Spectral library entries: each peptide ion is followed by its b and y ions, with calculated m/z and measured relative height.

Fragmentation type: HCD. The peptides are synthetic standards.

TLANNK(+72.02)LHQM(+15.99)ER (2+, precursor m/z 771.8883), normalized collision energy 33
175.119 81.4 = y1
215.139 72.1 = b2
304.162 28.6 = y2
515.261 73.4 = y7++
579.255 43.3 = y4
664.822 30.0 = y10++
716.314 100.0 = y5
829.398 63.8 = y6
1143.557 33.4 = y8
1257.600 33.3 = y9

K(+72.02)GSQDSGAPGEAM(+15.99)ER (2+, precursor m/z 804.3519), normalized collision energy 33
175.119 75.2 = y1
258.145 16.0 = b2
304.162 11.1 = y2
451.197 13.4 = y3
479.217 11.8 = b10++
522.234 42.3 = y4
651.277 100.0 = y5

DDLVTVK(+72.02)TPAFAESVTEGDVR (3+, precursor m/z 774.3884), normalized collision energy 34
175.119 28.3 = y1
231.061 19.9 = b2
274.187 100.0 = y2
338.667 3.7 = y6++
344.145 72.0 = b3
389.214 5.5 = y3
443.214 16.3 = b4
446.236 26.0 = y4
544.261 10.5 = b5
575.278 26.4 = y5
643.330 3.4 = b6
676.326 74.2 = y6
689.336 3.2 = y13++
739.860 2.7 = y14++
775.394 65.9 = y7
862.427 49.0 = y8
991.469 37.8 = y9
1062.506 32.1 = y10
1209.575 17.5 = y11
1280.612 9.0 = y12
1377.664 43.9 = y13
1478.712 8.8 = y14

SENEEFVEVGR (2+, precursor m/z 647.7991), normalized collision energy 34
175.119 86.1 = y1
217.082 97.2 = b2
232.140 47.8 = y2
331.125 16.4 = b3
331.209 63.5 = y3
460.167 17.4 = b4
460.251 82.6 = y4
559.320 59.2 = y5
706.388 100.0 = y6
835.431 56.5 = y7
964.473 29.0 = y8
1078.516 18.2 = y9
1120.479 16.1 = b10
1207.559 19.7 = y10

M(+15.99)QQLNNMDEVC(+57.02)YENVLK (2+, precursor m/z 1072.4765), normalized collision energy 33
147.113 56.3 = y1
260.197 40.7 = y2
276.101 77.8 = b2
404.160 100.0 = b3
473.308 40.9 = y4
517.244 19.5 = b4
602.351 22.4 = y5
631.287 14.9 = b5
765.414 17.5 = y6
876.370 15.8 = b7

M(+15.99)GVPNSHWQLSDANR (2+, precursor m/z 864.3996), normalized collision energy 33
175.119 24.8 = y1
205.064 46.6 = b2
289.162 5.8 = y2
304.133 62.9 = b3
360.199 53.2 = y3
475.226 7.4 = y4
562.258 30.5 = y5
563.773 10.6 = y9++
607.289 9.0 = y10++
675.342 24.8 = y6
712.837 100.0 = y12++
762.371 5.0 = y13++
803.401 43.9 = y7
989.480 58.7 = y8
1126.539 30.9 = y9
1213.571 14.6 = y10
1327.614 12.9 = y11
1424.667 93.1 = y12

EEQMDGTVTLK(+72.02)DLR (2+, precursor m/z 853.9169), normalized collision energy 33
175.119 26.0 = y1
259.092 12.6 = b2
288.203 68.1 = y2
387.151 33.0 = b3
403.230 23.1 = y3
518.192 2.2 = b4
603.346 28.2 = y4
633.218 2.1 = b5
716.430 25.3 = y5
817.478 92.9 = y6
916.546 57.5 = y7
1017.594 28.6 = y8
1074.615 96.7 = y9
1189.642 100.0 = y10
1320.683 66.7 = y11
1448.741 8.3 = y12

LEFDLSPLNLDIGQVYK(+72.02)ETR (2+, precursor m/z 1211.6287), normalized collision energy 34
175.119 24.9 = y1
243.134 44.5 = b2
276.167 23.7 = y2
390.202 5.8 = b3
405.209 9.0 = y3
505.229 23.3 = b4
605.325 13.2 = y4
768.389 29.1 = y5
867.457 9.2 = y6
995.516 13.7 = y7
1052.537 76.2 = y8
1165.621 77.6 = y9
1280.648 70.9 = y10
1393.732 36.1 = y11
1507.775 39.5 = y12
1620.859 12.2 = y13
1717.912 100.0 = y14
1804.944 28.3 = y15
1918.028 5.4 = y16

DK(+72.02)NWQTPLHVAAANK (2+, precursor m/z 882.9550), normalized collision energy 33
147.113 94.2 = y1
261.156 92.7 = y2
316.150 90.7 = b2
403.230 33.3 = y4
430.193 100.0 = b3
474.267 36.6 = y5
573.336 29.5 = y6
616.273 31.9 = b4
710.394 17.9 = y7
845.379 22.7 = b6
920.531 99.7 = y9
1021.579 63.5 = y10
1149.637 33.1 = y11
1449.760 31.4 = y13

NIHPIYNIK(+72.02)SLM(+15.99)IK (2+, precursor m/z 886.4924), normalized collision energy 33
147.113 16.3 = y1
228.134 6.7 = b2
260.197 10.1 = y2
365.193 100.0 = b3
407.232 19.0 = y3
520.316 6.4 = y4
607.348 13.8 = y5
704.399 6.0 = y11++
772.929 8.5 = y12++
807.464 15.0 = y6
965.520 7.5 = b8
1165.636 11.2 = b9
1197.655 13.1 = y9
1407.792 48.9 = y11

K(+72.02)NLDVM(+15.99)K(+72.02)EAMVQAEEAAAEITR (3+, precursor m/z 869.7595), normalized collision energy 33
175.119 60.8 = y1
276.167 17.1 = y2
315.166 27.0 = b2
389.251 20.6 = y3
495.249 34.6 = y9++
495.252 34.6 = b7++
518.293 14.7 = y4
543.277 14.8 = b4
559.774 38.6 = b8++
589.330 60.1 = y5
595.292 43.4 = b9++
642.346 29.2 = b5
660.367 61.6 = y6
731.405 83.5 = y7
789.381 33.5 = b6
860.447 55.2 = y8
989.490 100.0 = y9
989.497 100.0 = b7
1060.527 99.2 = y10
1188.585 66.1 = y11
1189.577 80.9 = b9
1287.654 24.6 = y12
1320.617 22.3 = b10

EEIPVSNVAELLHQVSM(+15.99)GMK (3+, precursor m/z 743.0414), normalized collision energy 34
147.113 26.2 = y1
259.092 100.0 = b2
335.175 4.6 = y3
467.218 10.7 = y8++
569.242 13.4 = y5
668.311 7.1 = y6
680.342 12.6 = y12++
729.876 5.5 = y13++
786.897 5.3 = y14++
796.369 14.4 = y7
830.413 45.8 = y15++
879.948 10.9 = y16++
928.474 43.4 = y17++
933.428 25.5 = y8
1046.512 19.3 = y9
1159.596 10.7 = y10
1288.639 9.5 = y11
1359.676 21.7 = y12
1458.744 5.0 = y13

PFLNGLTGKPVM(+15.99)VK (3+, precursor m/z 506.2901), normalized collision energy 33
147.113 32.4 = y1
245.128 40.3 = b2
246.181 11.9 = y2
295.173 7.7 = y5++
358.213 9.8 = b3
393.217 15.8 = y3
438.255 5.6 = y8++
492.285 4.4 = y4
523.307 19.6 = y10++
589.338 100.0 = y5
774.454 26.0 = y7
875.502 32.1 = y8
1045.607 7.0 = y10